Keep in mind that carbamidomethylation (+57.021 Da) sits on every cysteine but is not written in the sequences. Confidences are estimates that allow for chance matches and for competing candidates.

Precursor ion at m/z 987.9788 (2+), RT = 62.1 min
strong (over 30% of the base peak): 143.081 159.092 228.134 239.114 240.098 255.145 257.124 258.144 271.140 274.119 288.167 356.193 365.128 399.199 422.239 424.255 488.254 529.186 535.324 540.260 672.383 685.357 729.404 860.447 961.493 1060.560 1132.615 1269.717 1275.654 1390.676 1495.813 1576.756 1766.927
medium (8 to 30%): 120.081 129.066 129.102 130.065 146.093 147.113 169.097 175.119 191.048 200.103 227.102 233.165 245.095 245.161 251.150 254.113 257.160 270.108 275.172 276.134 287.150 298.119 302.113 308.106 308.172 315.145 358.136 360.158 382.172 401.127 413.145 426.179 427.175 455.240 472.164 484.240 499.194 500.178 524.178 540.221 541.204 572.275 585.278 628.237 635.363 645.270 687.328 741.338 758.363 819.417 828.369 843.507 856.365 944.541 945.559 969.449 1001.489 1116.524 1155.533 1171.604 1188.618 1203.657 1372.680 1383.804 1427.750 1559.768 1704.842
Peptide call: [Carbamyl]-VQQWDSQVTMGHLFQK 0.99
Modified residues: carbamylation on the N-terminus; Chemical formula: C87H131N25O26S; Calculated mass: 1973.9418 Da; Precursor error: +0.6 ppm; Intensity explained: 41%; Bond coverage: 15 of 15; From protein: Active breakpoint cluster region-related protein (ABR, Q12979); Residues the ladder does not order: none
Assignments: 147.113 y1 | 275.172 y2 | 422.239 y3 | 535.324 y4 | 672.383 y5 | 729.404 y6 | 860.447 y7 | 961.493 y8 | 1060.560 y9 | 1188.618 y10 | 1275.654 y11 | 1390.676 y12 | 1576.756 y13 | 143.081 b1 | 271.140 b2 | 399.199 b3 | 585.278 b4 | 129.102 y1-18 | 257.160 y2-18 | 258.144 y2-17 | 1372.680 y12-18 | 687.328 y12-17(2+) | 254.113 b2-17 | 382.172 b3-17 | 308.172 GHL internal | 427.175 TMGH internal | 455.240 GHLF internal | 120.081 immonium F | 159.092 immonium W

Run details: The origin of the sample is Homo sapiens. The digesting enzyme was trypsin. The spectra were recorded with HCD fragmentation.